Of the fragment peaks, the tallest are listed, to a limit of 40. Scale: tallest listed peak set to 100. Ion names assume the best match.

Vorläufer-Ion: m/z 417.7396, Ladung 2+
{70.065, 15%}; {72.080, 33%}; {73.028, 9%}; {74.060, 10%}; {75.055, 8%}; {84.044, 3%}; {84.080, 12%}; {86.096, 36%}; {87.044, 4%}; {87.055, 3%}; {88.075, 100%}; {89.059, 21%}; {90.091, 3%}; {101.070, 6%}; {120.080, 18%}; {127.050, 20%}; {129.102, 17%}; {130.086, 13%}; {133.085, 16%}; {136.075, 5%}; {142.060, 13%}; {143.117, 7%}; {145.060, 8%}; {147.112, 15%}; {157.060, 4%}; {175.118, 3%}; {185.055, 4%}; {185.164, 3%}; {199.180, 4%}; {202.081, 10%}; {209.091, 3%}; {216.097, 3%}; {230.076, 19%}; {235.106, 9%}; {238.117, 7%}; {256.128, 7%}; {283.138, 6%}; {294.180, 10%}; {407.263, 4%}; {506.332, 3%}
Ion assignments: 147.112: y1 +K | 294.180: y2 +F | 407.263: y3 +L | 506.332: y4 +V | 230.076: b2 +[+57.0215]-DG | 129.102: y1-H2O | 130.086: y1-NH3 | 145.060: a1 | 202.081: a2 | 72.080: V immonium | 84.080: K-NH3 immonium | 86.096: L/I immonium | 120.080: F immonium
Best candidate: [+57.0215]-DGVVLFK [moderate, 70%]; else something else [very weak, 30%]
Observed mass: 833.465 Da

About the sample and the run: Runs compare knockout and wild-type samples across two acquisition batches. The later batch pairs liver and lung samples from individual knockout and wild-type animals; the earlier batch splits samples into H and L groups. Proteolysis was carried out with trypsin. Fragmentation method: HCD.